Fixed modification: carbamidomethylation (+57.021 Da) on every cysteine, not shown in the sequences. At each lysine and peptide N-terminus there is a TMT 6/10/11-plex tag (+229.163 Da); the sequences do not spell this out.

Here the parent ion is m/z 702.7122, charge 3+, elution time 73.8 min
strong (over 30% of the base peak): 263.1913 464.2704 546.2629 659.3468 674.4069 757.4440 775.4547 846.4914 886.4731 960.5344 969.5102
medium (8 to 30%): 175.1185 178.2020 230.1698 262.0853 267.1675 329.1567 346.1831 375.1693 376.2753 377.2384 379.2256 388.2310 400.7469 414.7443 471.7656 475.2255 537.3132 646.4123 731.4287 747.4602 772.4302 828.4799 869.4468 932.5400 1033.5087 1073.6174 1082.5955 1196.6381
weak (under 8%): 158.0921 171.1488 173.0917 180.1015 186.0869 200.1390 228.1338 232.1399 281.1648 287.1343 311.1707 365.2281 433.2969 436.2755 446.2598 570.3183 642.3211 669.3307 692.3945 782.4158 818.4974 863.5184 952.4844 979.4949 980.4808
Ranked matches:
#1 FSPLTANLM(ox)NLLAENGR | 0.99
Modified residues: oxidation on M9; Error: +0.3 ppm; Explained intensity: 79%; Bonds covered: 15 of 16; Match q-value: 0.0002; From protein: ATP synthase peripheral stalk subunit OSCP, mitochondrial (Atp5po, Q9DB20); Organism: Mus musculus; Precursor neutral mass: 2105.115 Da; Order not fixed by the main ion series: P3-L4
What each peak is: 175.1185 [y1] | 232.1399 [y2] | 346.1831 [y3] | 475.2255 [y4] | 546.2629 [y5] | 659.3468 [y6] | 772.4302 [y7] | 886.4731 [y8] | 1033.5087 [y9] | 377.2384 [b1] | 464.2704 [b2] | 674.4069 [b4] | 775.4547 [b5] | 846.4914 [b6] | 960.5344 [b7] | 1073.6174 [b8] | 158.0921 [y1-NH3] | 329.1567 [y3-NH3] | 642.3211 [y6-NH3] | 869.4468 [y8-NH3] | 969.5102 [y9-CH4SO] | 1082.5955 [y10-CH4SO] | 1196.6381 [y11-CH4SO] | 446.2598 [b2-H2O] | 757.4440 [b5-H2O] | 828.4799 [b6-H2O] | 436.2755 [a2] | 646.4123 [a4] | 747.4602 [a5] | 818.4974 [a6] | 932.5400 [a7] | 173.0917 [int(TA)] | 186.0869 [int(AN)] | 200.1390 [int(NL-CO)] | 228.1338 [int(NL)] | 262.0853 [int(M(ox)N)] | 287.1343 [int(TAN)] | 375.1693 [int(NLM(ox))] | 230.1698 [cleaved tag]

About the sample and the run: The sample originates from Mus musculus. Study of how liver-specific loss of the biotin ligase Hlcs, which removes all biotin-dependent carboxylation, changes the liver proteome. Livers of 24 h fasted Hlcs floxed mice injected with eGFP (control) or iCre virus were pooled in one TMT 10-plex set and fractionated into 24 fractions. Sample conditions: run type: fraction series; material: liver; genotype: Hlcs floxed; time: 24 h fasted; tmt mix: eGFP-injected control and iCre-injected Hlcs liver knockout; fraction: 24. The protein sample was treated with trypsin for digestion. Acquisition: HCD on Orbitrap Fusion Lumos.